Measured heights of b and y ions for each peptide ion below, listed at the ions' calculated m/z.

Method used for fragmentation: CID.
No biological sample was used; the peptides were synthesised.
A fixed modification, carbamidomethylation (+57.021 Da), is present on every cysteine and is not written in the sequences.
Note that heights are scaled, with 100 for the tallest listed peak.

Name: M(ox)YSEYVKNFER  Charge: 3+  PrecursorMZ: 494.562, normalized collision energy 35
	175.119|8% "y1"
	226.119|2% "y3^2"
	283.140|16% "y4^2"
	304.162|3% "y2"
	311.106|8% "b2"
	347.188|11% "y5^2"
	396.722|8% "y6^2"
	398.138|2% "b3"
	451.230|9% "y3"
	459.207|7% "b7^2"
	478.253|22% "y7^2"
	542.775|11% "y8^2"
	565.273|11% "y4"
	586.291|100% "y9^2"
	667.822|22% "y10^2"
	693.368|3% "y5"
	789.312|2% "b6"
	792.436|1% "y6"
	1171.574|1% "y9"

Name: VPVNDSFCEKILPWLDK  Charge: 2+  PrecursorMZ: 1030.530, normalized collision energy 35
	296.197|1% "b3"
	375.224|8% "y3"
	410.240|2% "b4"
	525.267|10% "b5"
	561.303|7% "y4"
	571.334|1% "y9^2"
	612.299|2% "b6"
	645.313|1% "b11^2"
	651.350|1% "y10^2"
	658.356|91% "y5"
	724.884|2% "y11^2"
	750.382|1% "b13^2"
	759.367|4% "b7"
	768.400|5% "y12^2"
	771.440|33% "y6"
	825.913|2% "y13^2"
	843.421|7% "b14^2"
	882.935|25% "y14^2"
	884.524|14% "y7"
	899.963|5% "b15^2"
	919.398|2% "b8"
	932.469|8% "y15^2"
	957.477|31% "b16^2"
	980.995|48% "y16^2"
	1012.619|28% "y8"
	1048.440|7% "b9"
	1141.662|7% "y9"
	1176.535|13% "b10"
	1289.620|29% "b11"
	1301.692|12% "y10"
	1402.703|100% "b12"
	1448.761|8% "y11"
	1499.756|2% "b13"
	1535.793|17% "y12"
	1650.820|4% "y13"
	1685.836|5% "b14"
	1764.863|5% "y14"
	1798.920|5% "b15"
	1863.931|3% "y15"
	1913.947|2% "b16"
	1960.984|1% "y16"

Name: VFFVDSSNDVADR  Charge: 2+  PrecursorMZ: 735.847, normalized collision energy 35
	247.144|14% "b2"
	290.146|5% "y2"
	345.164|1% "y6^2"
	361.183|19% "y3"
	394.213|32% "b3"
	432.196|1% "y8^2"
	460.251|8% "y4"
	489.710|1% "y9^2"
	493.281|16% "b4"
	539.244|1% "y10^2"
	575.278|8% "y5"
	608.308|21% "b5"
	612.778|52% "y11^2"
	686.312|7% "y12^2"
	689.321|17% "y6"
	695.340|7% "b6"
	776.353|22% "y7"
	782.372|3% "b7"
	863.385|46% "y8"
	896.415|3% "b8"
	978.412|100% "y9"
	1011.442|7% "b9"
	1077.481|42% "y10"
	1110.510|16% "b10"
	1181.547|7% "b11"
	1224.549|41% "y11"
	1296.574|4% "b12"
	1371.618|1% "y12"

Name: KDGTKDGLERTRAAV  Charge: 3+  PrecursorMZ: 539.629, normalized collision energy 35
	189.123|1% "y2"
	201.603|1% "b4^2"
	244.129|2% "b2"
	259.158|1% "y5^2"
	260.160|1% "y3"
	301.151|1% "b3"
	323.164|1% "b6^2"
	337.209|6% "y6^2"
	402.198|2% "b4"
	408.217|1% "b8^2"
	416.262|1% "y4"
	472.738|1% "b9^2"
	486.783|100% "y9^2"
	517.309|6% "y5"
	530.293|3% "b5"
	544.296|8% "y10^2"
	550.788|1% "b10^2"
	601.312|1% "b11^2"
	608.344|9% "y11^2"
	645.320|8% "b6"
	658.868|4% "y12^2"
	673.410|2% "y6"
	679.363|4% "b12^2"
	687.378|49% "y13^2"
	702.342|1% "b7"
	714.881|2% "b13^2"
	744.892|79% "y14^2"
	750.400|4% "b14^2"
	802.453|1% "y7"
	815.426|1% "b8"
	915.537|1% "y8"
	944.468|1% "b9"
	972.559|3% "y9"
	1087.585|1% "y10"
	1100.569|1% "b10"
	1201.617|1% "b11"
	1215.680|1% "y11"
	1316.728|1% "y12"
	1373.750|1% "y13"

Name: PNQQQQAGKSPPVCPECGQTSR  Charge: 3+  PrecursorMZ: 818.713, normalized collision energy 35
	246.132|1% "y4^2"
	262.151|1% "y2"
	340.162|5% "b3"
	363.199|4% "y3"
	419.180|1% "y7^2"
	467.706|9% "y8^2"
	468.220|9% "b4"
	491.257|1% "y4"
	534.265|6% "b10^2"
	548.279|15% "y5"
	582.791|5% "b11^2"
	596.279|8% "b5"
	597.255|3% "y10^2"
	645.782|4% "y11^2"
	694.308|100% "y12^2"
	708.309|14% "y6"
	724.337|6% "b6"
	737.824|19% "y13^2"
	795.374|8% "b7"
	801.872|9% "y14^2"
	809.394|26% "b15^2"
	830.383|8% "y15^2"
	837.352|4% "y7"
	852.396|2% "b8"
	865.901|10% "y16^2"
	873.915|4% "b16^2"
	929.930|12% "y17^2"
	934.405|50% "y8"
	953.930|2% "b17^2"
	980.491|13% "b9"
	1046.470|2% "b19^2"
	1067.523|20% "b10"
	1094.435|23% "y9"
	1140.510|1% "b21^2"
	1164.576|1% "b11"
	1179.040|4% "y21^2"
	1193.504|4% "y10"
	1261.628|1% "b12"
	1290.557|17% "y11"
	1360.697|4% "b13"
	1387.609|10% "y12"
	1474.641|2% "y13"
	1520.727|2% "b14"
	1730.795|1% "y16"

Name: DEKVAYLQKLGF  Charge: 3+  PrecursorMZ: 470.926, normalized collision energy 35
	166.086|4% "y1"
	187.090|1% "b3^2"
	223.108|3% "y2"
	232.647|1% "y4^2"
	245.077|6% "b2"
	272.142|1% "b5^2"
	296.676|11% "y5^2"
	336.192|5% "y3"
	353.218|29% "y6^2"
	353.674|25% "b6^2"
	410.216|44% "b7^2"
	464.287|12% "y4"
	472.240|1% "b4"
	474.245|1% "b8^2"
	519.803|2% "y9^2"
	538.293|2% "b9^2"
	543.277|16% "b5"
	583.850|34% "y10^2"
	592.345|100% "y5"
	594.835|12% "b10^2"
	623.346|16% "b11^2"
	648.372|1% "y11^2"
	705.429|18% "y6"
	706.341|74% "b6"
	819.425|9% "b7"
	868.493|1% "y7"
	939.530|1% "y8"
	947.483|2% "b8"
	1038.598|1% "y9"
	1075.578|1% "b9"

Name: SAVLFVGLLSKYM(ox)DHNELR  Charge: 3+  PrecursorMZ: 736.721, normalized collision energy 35
	258.145|8% "b3"
	288.203|11% "y2"
	334.677|4% "y5^2"
	371.229|4% "b4"
	392.191|2% "y6^2"
	417.246|2% "y3"
	518.297|12% "b5"
	531.289|5% "y4"
	547.240|7% "y8^2"
	558.345|1% "b11^2"
	611.288|10% "y9^2"
	617.366|8% "b6"
	639.876|1% "b12^2"
	654.804|22% "y10^2"
	668.347|12% "y5"
	674.387|5% "b7"
	711.346|23% "y11^2"
	713.394|3% "b13^2"
	767.888|16% "y12^2"
	770.908|1% "b14^2"
	783.374|5% "y6"
	787.471|10% "b8"
	796.398|100% "y13^2"
	839.437|5% "b15^2"
	845.933|75% "y14^2"
	900.555|4% "b9"
	919.467|90% "y15^2"
	930.410|4% "y7"
	960.980|36% "b17^2"
	976.009|55% "y16^2"
	987.587|7% "b10"
	1061.062|1% "y18^2"
	1093.473|4% "y8"
	1115.682|1% "b11"
	1221.568|1% "y9"
	1278.746|1% "b12"
	1308.600|2% "y10"
	1425.781|1% "b13"
	1534.768|1% "y12"
	1540.808|1% "b14"

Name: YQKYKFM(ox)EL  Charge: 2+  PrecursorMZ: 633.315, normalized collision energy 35
	261.145|2% "y2"
	292.129|54% "b2"
	292.147|54% "b4^2"
	342.175|1% "y5^2"
	356.195|1% "b5^2"
	408.180|6% "y3"
	420.224|10% "b3"
	429.729|1% "b6^2"
	487.754|21% "y7^2"
	503.247|6% "b7^2"
	551.784|10% "y8^2"
	555.248|13% "y4"
	567.768|38% "b8^2"
	583.287|31% "b4"
	683.343|19% "y5"
	711.382|9% "b5"
	846.407|64% "y6"
	858.451|7% "b6"
	974.502|100% "y7"
	1005.486|11% "b7"
	1102.560|1% "y8"
	1134.529|1% "b8"

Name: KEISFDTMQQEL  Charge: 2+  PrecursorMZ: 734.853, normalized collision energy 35
	258.145|4% "b2"
	261.145|10% "y2"
	371.229|32% "b3"
	389.203|8% "y3"
	411.206|3% "b7^2"
	458.261|7% "b4"
	517.262|25% "y4"
	540.755|11% "b9^2"
	605.329|37% "b5"
	648.302|9% "y5"
	669.306|100% "b11^2"
	720.356|26% "b6"
	749.350|9% "y6"
	821.404|20% "b7"
	864.377|20% "y7"
	952.444|27% "b8"
	1011.445|7% "y8"
	1080.503|33% "b9"
	1098.477|15% "y9"
	1208.562|27% "b10"
	1211.561|4% "y10"
	1337.604|2% "b11"

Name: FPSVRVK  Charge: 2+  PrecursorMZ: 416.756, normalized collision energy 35
	147.113|1% "y1"
	245.128|12% "b2"
	246.181|2% "y2"
	251.179|1% "y4^2"
	294.695|14% "y5^2"
	332.160|2% "b3"
	343.221|100% "y6^2"
	343.703|31% "b6^2"
	402.282|4% "y3"
	431.229|1% "b4"
	501.351|6% "y4"
	587.330|2% "b5"
	588.383|59% "y5"
	685.436|14% "y6"
	686.398|9% "b6"

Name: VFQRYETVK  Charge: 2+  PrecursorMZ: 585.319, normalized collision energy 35
	238.639|1% "y4^2"
	246.181|10% "y2"
	247.144|7% "b2"
	266.156|1% "b4^2"
	320.171|1% "y5^2"
	347.229|27% "y3"
	375.203|2% "b3"
	398.222|2% "y6^2"
	412.208|2% "b6^2"
	462.251|16% "y7^2"
	462.732|16% "b7^2"
	476.271|6% "y4"
	512.267|3% "b8^2"
	531.304|17% "b4"
	535.785|25% "y8^2"
	639.335|9% "y5"
	694.367|8% "b5"
	795.436|14% "y6"
	823.410|65% "b6"
	923.495|20% "y7"
	924.457|66% "b7"
	1023.526|100% "b8"
	1070.563|3% "y8"

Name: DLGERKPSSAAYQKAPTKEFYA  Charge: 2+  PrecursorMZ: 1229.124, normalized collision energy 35
	400.187|1% "y3"
	415.182|1% "b4"
	529.229|1% "y4"
	556.788|1% "b11^2"
	571.283|3% "b5"
	638.320|1% "b12^2"
	657.324|4% "y5"
	673.343|1% "y11^2"
	699.378|6% "b6"
	702.349|1% "b13^2"
	744.380|1% "y13^2"
	758.372|2% "y6"
	766.397|10% "b14^2"
	787.896|1% "y14^2"
	796.431|1% "b7"
	801.915|3% "b15^2"
	831.412|1% "y15^2"
	850.442|1% "b16^2"
	855.425|23% "y7"
	879.938|1% "y16^2"
	883.463|1% "b8"
	900.966|2% "b17^2"
	926.462|16% "y8"
	965.013|11% "b18^2"
	970.495|2% "b9"
	1022.037|18% "y18^2"
	1029.534|15% "b19^2"
	1041.532|3% "b10"
	1054.557|9% "y9"
	1086.558|2% "y19^2"
	1103.069|21% "b20^2"
	1112.569|7% "b11"
	1115.069|8% "y20^2"
	1171.611|100% "y21^2"
	1182.615|2% "y10"
	1184.600|39% "b21^2"
	1275.633|8% "b12"
	1345.679|3% "y11"
	1403.691|8% "b13"
	1416.716|7% "y12"
	1487.753|7% "y13"
	1531.786|26% "b14"
	1574.785|9% "y14"
	1602.823|38% "b15"
	1661.817|1% "y15"
	1699.876|1% "b16"
	1758.870|6% "y16"
	1800.924|1% "b17"
	1886.965|2% "y17"
	1929.019|1% "b18"